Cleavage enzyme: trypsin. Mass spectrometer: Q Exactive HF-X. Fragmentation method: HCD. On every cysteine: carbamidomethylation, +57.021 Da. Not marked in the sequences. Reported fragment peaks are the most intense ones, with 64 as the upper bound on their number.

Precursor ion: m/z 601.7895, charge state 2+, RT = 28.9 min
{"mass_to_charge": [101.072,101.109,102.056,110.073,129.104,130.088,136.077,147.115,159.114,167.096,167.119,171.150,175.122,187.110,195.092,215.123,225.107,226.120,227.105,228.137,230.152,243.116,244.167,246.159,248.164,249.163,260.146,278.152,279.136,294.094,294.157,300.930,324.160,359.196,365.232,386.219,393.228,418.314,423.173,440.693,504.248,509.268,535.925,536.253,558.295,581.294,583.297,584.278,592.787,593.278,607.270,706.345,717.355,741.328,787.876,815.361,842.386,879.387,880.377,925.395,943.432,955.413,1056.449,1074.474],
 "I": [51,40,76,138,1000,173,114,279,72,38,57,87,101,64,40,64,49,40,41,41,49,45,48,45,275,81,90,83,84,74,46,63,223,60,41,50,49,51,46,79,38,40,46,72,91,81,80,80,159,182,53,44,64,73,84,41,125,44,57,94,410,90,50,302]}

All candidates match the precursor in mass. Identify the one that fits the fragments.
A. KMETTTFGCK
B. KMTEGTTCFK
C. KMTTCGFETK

KMTTCGFETK, listed as C. Matched b and y fragment ions: 5 for A, 6 for B and 8 for C.

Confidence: 99%
Annotated peaks:
ion	m/z
y1	147.12
y2	248.16
y6	741.33
y7	842.39
y8	943.43
y9	1074.47
b2	260.15
b8	955.41
y1-H2O	129.10
y1-NH3	130.09
y2-H2O	230.15
y3-H2O	359.20
b2-NH3	243.12
a1	101.11
precursor-H2O(2+)	592.79
precursor-NH3(2+)	593.28
immonium E	102.06